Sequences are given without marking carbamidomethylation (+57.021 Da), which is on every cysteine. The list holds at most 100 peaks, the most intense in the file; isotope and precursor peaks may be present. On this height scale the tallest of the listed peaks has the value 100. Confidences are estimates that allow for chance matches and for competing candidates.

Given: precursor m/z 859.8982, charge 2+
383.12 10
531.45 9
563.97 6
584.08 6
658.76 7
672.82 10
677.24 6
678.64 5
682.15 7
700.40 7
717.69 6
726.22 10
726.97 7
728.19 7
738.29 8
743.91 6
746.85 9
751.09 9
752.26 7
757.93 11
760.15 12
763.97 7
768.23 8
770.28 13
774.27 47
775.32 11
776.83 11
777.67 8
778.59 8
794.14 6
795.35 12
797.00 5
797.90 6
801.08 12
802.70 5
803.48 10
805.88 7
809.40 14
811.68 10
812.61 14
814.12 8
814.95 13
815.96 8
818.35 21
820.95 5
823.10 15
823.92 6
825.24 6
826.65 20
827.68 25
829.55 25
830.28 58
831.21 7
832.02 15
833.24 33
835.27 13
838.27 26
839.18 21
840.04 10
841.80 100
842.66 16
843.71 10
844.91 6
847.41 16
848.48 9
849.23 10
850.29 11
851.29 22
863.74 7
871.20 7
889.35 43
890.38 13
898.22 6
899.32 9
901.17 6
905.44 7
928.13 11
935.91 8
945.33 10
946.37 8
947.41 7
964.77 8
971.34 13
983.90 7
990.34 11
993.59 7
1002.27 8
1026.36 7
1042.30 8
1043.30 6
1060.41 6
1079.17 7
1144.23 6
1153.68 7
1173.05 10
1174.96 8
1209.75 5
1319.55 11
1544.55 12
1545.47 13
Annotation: 677.24 = y5+ | 774.27 = y6+ +P | 889.35 = y7+ +D | 1002.27 = y8+ +L | 795.35 = y14++ | 830.28 = b8+ | 945.33 = b9+ +D | 1042.30 = b10+ +P | 1544.55 = b14+ | 871.20 = y7-H2O+ | 383.12 = b4-H2O+ | 775.32 = y6+ isotope | 831.21 = b8+ isotope | 890.38 = y7+ isotope | 1043.30 = b10+ isotope | 1545.47 = b14+ isotope
Leading candidate: (+42.01)-SASLDSNLDPMEEIR
Assignment confidence: 99%
Could also be: none
PTMs: acetylation on the N-terminus | Molecular formula: C70H115N19O29S | Monoisotopic mass: 1717.7829 Da | Mass error: -0.6 ppm | Intensity explained: 22% | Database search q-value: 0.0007 | Precursor neutral mass: 1717.782 Da

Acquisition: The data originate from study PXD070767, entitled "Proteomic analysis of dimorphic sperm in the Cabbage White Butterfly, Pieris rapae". The sample is from Pieris rapae rapae. Sample conditions: health: wild-caught adult male. The protease used was trypsin. Spectra were acquired by CID fragmentation; the instrument was Orbitrap Fusion Lumos. Fragment m/z values are accurate only to about 0.5.